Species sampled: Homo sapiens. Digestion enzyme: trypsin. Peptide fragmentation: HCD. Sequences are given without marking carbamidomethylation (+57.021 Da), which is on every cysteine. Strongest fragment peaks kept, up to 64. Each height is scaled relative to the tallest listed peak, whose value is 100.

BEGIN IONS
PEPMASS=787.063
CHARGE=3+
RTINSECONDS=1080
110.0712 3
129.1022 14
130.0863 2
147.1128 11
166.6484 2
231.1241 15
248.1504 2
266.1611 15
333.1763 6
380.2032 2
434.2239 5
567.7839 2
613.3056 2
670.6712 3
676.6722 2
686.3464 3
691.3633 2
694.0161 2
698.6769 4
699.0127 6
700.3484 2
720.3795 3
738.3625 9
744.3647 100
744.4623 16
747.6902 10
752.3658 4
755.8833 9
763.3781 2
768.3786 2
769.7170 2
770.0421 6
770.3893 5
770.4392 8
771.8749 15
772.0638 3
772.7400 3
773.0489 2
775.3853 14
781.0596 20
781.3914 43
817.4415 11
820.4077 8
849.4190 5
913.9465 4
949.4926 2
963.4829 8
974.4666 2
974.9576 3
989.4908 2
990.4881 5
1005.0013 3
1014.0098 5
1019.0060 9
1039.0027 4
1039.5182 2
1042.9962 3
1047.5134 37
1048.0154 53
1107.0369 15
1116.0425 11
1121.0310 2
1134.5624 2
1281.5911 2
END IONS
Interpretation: KHGGPKDEERHVGDLGNVTADK
ID confidence: 0.99
Competing matches: -
Modifications: none; Backbone bonds with an ion: 14 of 21; Organism: Homo sapiens
Fragment annotation: 744.3647: y21 3+, 1048.0154: y20 2+ iso1, 781.3914: prec-NH3 3+, 1047.5134: y20 2+, 781.0596: prec-H2O 3+, 1107.0369: b21 2+, 266.1611: b2, 771.8749: b14 2+, 129.1022: y1-H2O, 1116.0425: y21 2+, 817.4415: y8, 147.1128: y1, 755.8833: y14 2+, 1019.0060: y19 2+, 963.4829: b18 2+, 820.4077: y15 2+, 699.0127: y20 3+ iso1, 333.1763: y3, 434.2239: y4, 1014.0098: b19 2+, 849.4190: b8, 990.4881: y18 2+, 913.9465: b17 2+, 1039.0027: y20-NH3 2+, 698.6769: y20 3+, 720.3795: b7, 1005.0013: b19-H2O 2+, 110.0712: immonium H, 686.3464: y7-H2O, 691.3633: y13 2+, 567.7839: b10 2+, 613.3056: y12 2+, 130.0863: y1-NH3, 989.4908: y10, 380.2032: b4, 248.1504: b2-H2O, 1134.5624: b10